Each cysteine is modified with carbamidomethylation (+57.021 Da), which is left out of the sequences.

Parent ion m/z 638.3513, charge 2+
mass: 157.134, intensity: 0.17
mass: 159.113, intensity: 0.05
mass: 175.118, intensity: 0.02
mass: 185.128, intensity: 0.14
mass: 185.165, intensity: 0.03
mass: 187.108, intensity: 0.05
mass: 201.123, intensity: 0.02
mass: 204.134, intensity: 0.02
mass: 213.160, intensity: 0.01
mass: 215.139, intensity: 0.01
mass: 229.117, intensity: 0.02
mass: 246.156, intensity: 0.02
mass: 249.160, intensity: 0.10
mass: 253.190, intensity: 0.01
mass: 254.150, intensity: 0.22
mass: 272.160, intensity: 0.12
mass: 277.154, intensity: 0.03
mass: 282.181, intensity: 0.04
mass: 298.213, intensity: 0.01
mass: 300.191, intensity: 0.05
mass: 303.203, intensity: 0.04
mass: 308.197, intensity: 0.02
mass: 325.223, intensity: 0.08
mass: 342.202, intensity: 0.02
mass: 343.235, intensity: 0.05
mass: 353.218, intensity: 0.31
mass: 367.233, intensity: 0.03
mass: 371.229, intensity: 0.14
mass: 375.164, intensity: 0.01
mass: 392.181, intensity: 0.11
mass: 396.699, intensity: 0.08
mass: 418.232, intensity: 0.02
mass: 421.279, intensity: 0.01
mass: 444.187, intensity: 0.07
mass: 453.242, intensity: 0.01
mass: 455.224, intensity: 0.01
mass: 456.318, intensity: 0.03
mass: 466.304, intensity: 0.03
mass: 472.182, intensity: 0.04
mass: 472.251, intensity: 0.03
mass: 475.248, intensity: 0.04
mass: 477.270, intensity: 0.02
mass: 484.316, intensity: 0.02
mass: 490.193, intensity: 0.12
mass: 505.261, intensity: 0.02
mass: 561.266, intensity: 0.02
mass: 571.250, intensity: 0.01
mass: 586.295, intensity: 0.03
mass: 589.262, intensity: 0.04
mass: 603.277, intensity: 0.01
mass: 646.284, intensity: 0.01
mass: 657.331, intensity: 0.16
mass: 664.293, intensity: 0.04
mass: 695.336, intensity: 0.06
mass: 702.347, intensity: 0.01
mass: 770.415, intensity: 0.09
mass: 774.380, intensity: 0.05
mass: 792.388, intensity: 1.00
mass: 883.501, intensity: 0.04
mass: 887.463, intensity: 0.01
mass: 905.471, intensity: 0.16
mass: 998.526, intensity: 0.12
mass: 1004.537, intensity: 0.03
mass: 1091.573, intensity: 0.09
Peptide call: ALSVIPGYGDVGK (confident)
Molecular formula: C58H94N14O18; Calculated monoisotopic mass: 1274.6871 Da; Mass error: +0.8 ppm; Intensity explained: 72%; Cleavages seen: 9 of 12; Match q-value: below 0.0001; Protein: Aldehyde dehydrogenase (aldH1, O66573); Protein positions: 200-212; Organism: Aquifex aeolicus; Stretches of unproven order: A1-L2, G7-Y8, G12-K13
Assignments:
mass: 157.134, intensity: 0.17, ion: a2
mass: 159.113, intensity: 0.05, ion: ?
mass: 175.118, intensity: 0.02, ion: ?
mass: 185.128, intensity: 0.14, ion: b2
mass: 185.165, intensity: 0.03, ion: internal-VI-CO
mass: 187.108, intensity: 0.05, ion: y2-NH3
mass: 201.123, intensity: 0.02, ion: internal-LS
mass: 204.134, intensity: 0.02, ion: y2
mass: 213.160, intensity: 0.01, ion: internal-VI
mass: 215.139, intensity: 0.01, ion: ?
mass: 229.117, intensity: 0.02, ion: ?
mass: 246.156, intensity: 0.02, ion: ?
mass: 249.160, intensity: 0.10, ion: ?
mass: 253.190, intensity: 0.01, ion: ?
mass: 254.150, intensity: 0.22, ion: b3-H2O
mass: 272.160, intensity: 0.12, ion: b3
mass: 277.154, intensity: 0.03, ion: ?
mass: 282.181, intensity: 0.04, ion: internal-LSV-H2O
mass: 298.213, intensity: 0.01, ion: ?
mass: 300.191, intensity: 0.05, ion: internal-LSV
mass: 303.203, intensity: 0.04, ion: y3
mass: 308.197, intensity: 0.02, ion: ?
mass: 325.223, intensity: 0.08, ion: ?
mass: 342.202, intensity: 0.02, ion: ?
mass: 343.235, intensity: 0.05, ion: a4
mass: 353.218, intensity: 0.31, ion: b4-H2O
mass: 367.233, intensity: 0.03, ion: internal-VIPG
mass: 371.229, intensity: 0.14, ion: b4
mass: 375.164, intensity: 0.01, ion: internal-PGYG
mass: 392.181, intensity: 0.11, ion: ?
mass: 396.699, intensity: 0.08, ion: y8^2
mass: 418.232, intensity: 0.02, ion: y4
mass: 421.279, intensity: 0.01, ion: ?
mass: 444.187, intensity: 0.07, ion: ?
mass: 453.242, intensity: 0.01, ion: y9^2
mass: 455.224, intensity: 0.01, ion: ?
mass: 456.318, intensity: 0.03, ion: a5
mass: 466.304, intensity: 0.03, ion: b5-H2O
mass: 472.182, intensity: 0.04, ion: ?
mass: 472.251, intensity: 0.03, ion: ?
mass: 475.248, intensity: 0.04, ion: y5
mass: 477.270, intensity: 0.02, ion: ?
mass: 484.316, intensity: 0.02, ion: b5
mass: 490.193, intensity: 0.12, ion: internal-PGYGD
mass: 505.261, intensity: 0.02, ion: ?
mass: 561.266, intensity: 0.02, ion: ?
mass: 571.250, intensity: 0.01, ion: ?
mass: 586.295, intensity: 0.03, ion: ?
mass: 589.262, intensity: 0.04, ion: internal-PGYGDV
mass: 603.277, intensity: 0.01, ion: ?
mass: 646.284, intensity: 0.01, ion: ?
mass: 657.331, intensity: 0.16, ion: ?
mass: 664.293, intensity: 0.04, ion: ?
mass: 695.336, intensity: 0.06, ion: y7
mass: 702.347, intensity: 0.01, ion: ?
mass: 770.415, intensity: 0.09, ion: ?
mass: 774.380, intensity: 0.05, ion: y8-H2O
mass: 792.388, intensity: 1.00, ion: y8
mass: 883.501, intensity: 0.04, ion: ?
mass: 887.463, intensity: 0.01, ion: y9-H2O
mass: 905.471, intensity: 0.16, ion: y9
mass: 998.526, intensity: 0.12, ion: ?
mass: 1004.537, intensity: 0.03, ion: y10
mass: 1091.573, intensity: 0.09, ion: y11

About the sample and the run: The biological material was derived from Aquifex aeolicus. Sample details: strain: VF5; material: cells; medium: SME mineral medium with thiosulfate under H2/CO2; time: late exponential phase; extract: total protein extract (5% SDS), S-Trap digestion. Proteolysis: trypsin. Mass spectrometer: Q Exactive. Fragmentation method: HCD.